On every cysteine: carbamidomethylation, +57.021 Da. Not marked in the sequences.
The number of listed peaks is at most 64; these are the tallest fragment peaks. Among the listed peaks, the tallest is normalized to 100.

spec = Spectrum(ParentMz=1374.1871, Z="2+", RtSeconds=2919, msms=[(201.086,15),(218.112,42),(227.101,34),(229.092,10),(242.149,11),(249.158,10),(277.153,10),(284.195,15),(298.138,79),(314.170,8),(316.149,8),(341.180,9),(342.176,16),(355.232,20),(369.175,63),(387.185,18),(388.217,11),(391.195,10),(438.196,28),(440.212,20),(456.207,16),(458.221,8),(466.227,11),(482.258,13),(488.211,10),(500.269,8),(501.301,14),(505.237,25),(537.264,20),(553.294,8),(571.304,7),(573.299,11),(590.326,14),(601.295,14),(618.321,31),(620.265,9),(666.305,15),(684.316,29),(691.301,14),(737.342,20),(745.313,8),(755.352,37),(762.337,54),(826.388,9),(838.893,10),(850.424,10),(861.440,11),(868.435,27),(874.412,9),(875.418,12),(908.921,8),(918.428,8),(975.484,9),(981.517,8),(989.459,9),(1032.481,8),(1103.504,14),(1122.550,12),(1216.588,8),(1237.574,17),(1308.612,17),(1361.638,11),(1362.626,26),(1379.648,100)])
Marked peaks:
218.11 y2
388.22 y4
501.30 y5
277.15 b2
391.20 b3
505.24 b4
618.32 b5
861.44 b7
975.48 b8
1122.55 b9
1237.57 b10
1308.61 b11
1379.65 b12
838.89 b15^2
874.41 b16^2
201.09 y2-17
314.17 y3-17
488.21 b4-17
601.30 b5-17
1361.64 b12-18
1362.63 b12-17
908.92 b17-18^2
249.16 a2
590.33 a5
242.15 int GLA
284.20 int LIG
298.14 int APE
316.15 int SVE
342.18 int LNN
355.23 int ALIG
369.18 int AAPE
387.19 int ASVE
456.21 int PEAAS
Candidates, best first:
1. YLNNIKDNFDAAPEAASVEALIGLAQ (confidence 0.99)
Modifications: none
Mass error: -7.9 ppm
Backbone bonds with an ion: 15 of 25
Protein: Tetratricopeptide TPR_2 repeat protein (Fjoh_0213, A5FNH4)
Protein positions: 234-259
Taxon: Flavobacterium johnsoniae
Neutral mass: 2746.360 Da
Residues whose order the peaks leave open: Y1-L2, K6-D7, P13-A15, S17-L21, G23-L24, A25-Q26

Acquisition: The sample was taken from Flavobacterium johnsoniae UW101. Experimental condition: strain: UW101; material: soluble fraction; extract: SDS-PAGE gel bands, trypsin digest. Proteins were proteolysed with trypsin. Instrument used: Orbitrap Fusion Lumos.